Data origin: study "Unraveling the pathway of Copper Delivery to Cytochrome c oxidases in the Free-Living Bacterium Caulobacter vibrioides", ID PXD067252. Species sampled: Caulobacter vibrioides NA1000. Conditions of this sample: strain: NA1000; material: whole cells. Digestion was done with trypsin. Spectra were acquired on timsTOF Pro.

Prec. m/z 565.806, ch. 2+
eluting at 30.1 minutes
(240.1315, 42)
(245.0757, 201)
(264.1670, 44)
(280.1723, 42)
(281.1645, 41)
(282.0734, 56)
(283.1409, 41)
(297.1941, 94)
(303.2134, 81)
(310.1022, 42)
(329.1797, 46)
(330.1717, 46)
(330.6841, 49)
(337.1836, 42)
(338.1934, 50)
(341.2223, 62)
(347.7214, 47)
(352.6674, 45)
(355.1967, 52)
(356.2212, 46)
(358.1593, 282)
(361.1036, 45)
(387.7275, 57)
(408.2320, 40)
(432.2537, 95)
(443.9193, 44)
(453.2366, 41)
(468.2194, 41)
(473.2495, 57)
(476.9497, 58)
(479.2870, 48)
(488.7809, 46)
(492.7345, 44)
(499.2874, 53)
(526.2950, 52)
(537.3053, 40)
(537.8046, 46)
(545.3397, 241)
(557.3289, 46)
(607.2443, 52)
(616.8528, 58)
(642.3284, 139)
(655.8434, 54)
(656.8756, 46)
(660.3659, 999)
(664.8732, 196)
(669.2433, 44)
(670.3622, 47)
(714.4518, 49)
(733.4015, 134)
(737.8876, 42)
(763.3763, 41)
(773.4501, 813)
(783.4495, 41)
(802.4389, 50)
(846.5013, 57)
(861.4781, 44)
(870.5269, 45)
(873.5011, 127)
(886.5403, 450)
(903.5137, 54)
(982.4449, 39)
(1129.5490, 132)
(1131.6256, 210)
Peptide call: DELIDLEKR 0.99
Chemical formula: C48H83N13O18
Monoisotopic mass: 1129.5979 Da
Intensity explained: 51%
Source protein: Lon protease (lon, B8GX12)
Species: Caulobacter vibrioides
Measured neutral mass: 1129.597 Da
Order not fixed by the main ion series: D1-E2, K8-R9
Fragment matches:
ion	m/z
b2	245.0757
y4-H2O^2+	264.1670
y2	303.2134
y5^2+	330.6841
b3	358.1593
y3	432.2537
b4-H2O	453.2366
y8-H2O^2+	499.2874
y4	545.3397
y5	660.3659
y6	773.4501
y7	886.5403